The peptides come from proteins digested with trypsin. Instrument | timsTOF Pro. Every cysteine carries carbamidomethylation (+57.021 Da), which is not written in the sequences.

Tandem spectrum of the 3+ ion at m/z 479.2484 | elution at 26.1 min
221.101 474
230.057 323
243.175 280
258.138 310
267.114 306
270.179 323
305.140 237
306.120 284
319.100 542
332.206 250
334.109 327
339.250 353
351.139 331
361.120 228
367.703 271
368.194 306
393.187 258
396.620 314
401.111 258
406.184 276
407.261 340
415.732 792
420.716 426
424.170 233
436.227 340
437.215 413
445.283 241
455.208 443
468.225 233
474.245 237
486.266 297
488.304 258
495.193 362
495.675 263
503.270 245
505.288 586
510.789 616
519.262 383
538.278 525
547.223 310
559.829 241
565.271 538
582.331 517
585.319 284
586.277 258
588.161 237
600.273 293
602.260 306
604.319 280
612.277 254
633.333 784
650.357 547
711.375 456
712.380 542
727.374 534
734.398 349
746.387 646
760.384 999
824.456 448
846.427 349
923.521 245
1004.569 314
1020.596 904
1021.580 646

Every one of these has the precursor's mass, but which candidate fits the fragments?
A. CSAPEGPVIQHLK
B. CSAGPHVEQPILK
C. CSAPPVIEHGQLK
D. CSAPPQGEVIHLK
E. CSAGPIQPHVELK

C fits best. b and y ions with a match: 2 for A, 0 for B, 8 for C, 3 for D and 1 for E.

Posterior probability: 0.99
Interpreted peaks: {"y9": 1020.60, "y9^2+": 510.79, "b3": 319.10, "y5": 582.33, "y6": 711.38, "y7": 824.46, "b5-H2O": 495.19, "b2-H2O": 230.06, "b6": 612.28, "y8": 923.52, "y4": 445.28}